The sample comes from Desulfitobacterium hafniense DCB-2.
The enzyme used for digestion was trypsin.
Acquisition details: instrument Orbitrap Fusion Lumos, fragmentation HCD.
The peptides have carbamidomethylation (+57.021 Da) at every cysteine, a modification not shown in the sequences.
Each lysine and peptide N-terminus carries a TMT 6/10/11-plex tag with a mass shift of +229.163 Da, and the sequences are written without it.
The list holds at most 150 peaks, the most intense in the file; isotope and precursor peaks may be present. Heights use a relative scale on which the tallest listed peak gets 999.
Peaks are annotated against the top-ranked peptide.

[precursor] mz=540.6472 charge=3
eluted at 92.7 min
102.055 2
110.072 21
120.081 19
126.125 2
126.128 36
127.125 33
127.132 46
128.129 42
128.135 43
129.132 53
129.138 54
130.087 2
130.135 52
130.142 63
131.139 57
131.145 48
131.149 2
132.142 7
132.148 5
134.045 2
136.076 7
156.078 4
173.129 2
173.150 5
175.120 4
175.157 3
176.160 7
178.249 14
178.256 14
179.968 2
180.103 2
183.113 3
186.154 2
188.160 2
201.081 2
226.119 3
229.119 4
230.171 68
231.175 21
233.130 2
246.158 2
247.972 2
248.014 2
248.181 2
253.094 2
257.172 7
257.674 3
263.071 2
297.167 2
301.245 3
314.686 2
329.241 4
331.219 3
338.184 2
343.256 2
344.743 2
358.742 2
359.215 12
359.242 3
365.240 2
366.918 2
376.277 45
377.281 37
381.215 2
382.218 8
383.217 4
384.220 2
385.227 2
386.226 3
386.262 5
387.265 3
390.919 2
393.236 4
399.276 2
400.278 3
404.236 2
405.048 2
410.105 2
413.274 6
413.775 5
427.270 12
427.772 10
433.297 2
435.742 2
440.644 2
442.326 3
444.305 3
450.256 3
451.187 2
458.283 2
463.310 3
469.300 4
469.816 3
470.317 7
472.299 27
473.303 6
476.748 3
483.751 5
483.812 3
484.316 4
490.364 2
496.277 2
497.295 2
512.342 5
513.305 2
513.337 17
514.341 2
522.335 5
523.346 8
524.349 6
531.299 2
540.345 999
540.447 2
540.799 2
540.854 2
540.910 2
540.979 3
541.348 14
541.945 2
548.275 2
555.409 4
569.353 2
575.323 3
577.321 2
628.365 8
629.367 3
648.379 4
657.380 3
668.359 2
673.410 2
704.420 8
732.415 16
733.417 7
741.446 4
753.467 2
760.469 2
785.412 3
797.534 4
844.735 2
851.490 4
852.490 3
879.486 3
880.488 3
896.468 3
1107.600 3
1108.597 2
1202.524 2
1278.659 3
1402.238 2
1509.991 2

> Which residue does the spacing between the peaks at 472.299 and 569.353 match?
The spacing of 97.054 matches proline (P), whose residue mass is 97.053.

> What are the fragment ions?
* 376.277 = y1
* 513.337 = y2
* 257.172 = y2++
* 628.365 = y3
* 314.686 = y3++
* 741.446 = y4
* 359.215 = b1
* 472.299 = b2
* 569.353 = b3
* 732.415 = b4
* 879.486 = b5
* 1107.600 = b7
* 331.219 = a1
* 444.305 = a2
* 704.420 = a4
* 851.490 = a5
* 102.055 = imm E
* 110.072 = imm H
* 120.081 = imm F
* 136.076 = imm Y
* 230.171 = tag ion
* 126.125 = tag reporter
* 126.128 = tag reporter
* 127.125 = tag reporter
* 127.132 = tag reporter
* 128.129 = tag reporter
* 128.135 = tag reporter
* 129.132 = tag reporter
* 129.138 = tag reporter
* 130.135 = tag reporter
* 130.142 = tag reporter
* 131.139 = tag reporter
* 131.145 = tag reporter
* 131.149 = tag reporter
* 132.142 = tag reporter M+1
* 132.148 = tag reporter M+1
* 231.175 = tag ion M+1
* 257.674 = y2++ M+1
* 473.303 = b2 M+1
* 514.341 = y2 M+1
* 629.367 = y3 M+1
* 733.417 = b4 M+1
* 852.490 = a5 M+1
* 880.488 = b5 M+1
* 1108.597 = b7 M+1

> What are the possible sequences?
1) EIPYFLDHK: 99%

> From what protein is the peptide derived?
ATP-dependent helicase/deoxyribonuclease subunit B (addB, B8FXD8), residues 367 to 375.

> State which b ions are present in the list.
b1, b2, b3, b4, b5 and b7.

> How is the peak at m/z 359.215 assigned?
At m/z 359.215 the ion is b1, which denotes the first residue (E), charge 1+.

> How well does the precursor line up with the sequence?
The computed m/z is 540.6448; the error is therefore +4.5 ppm.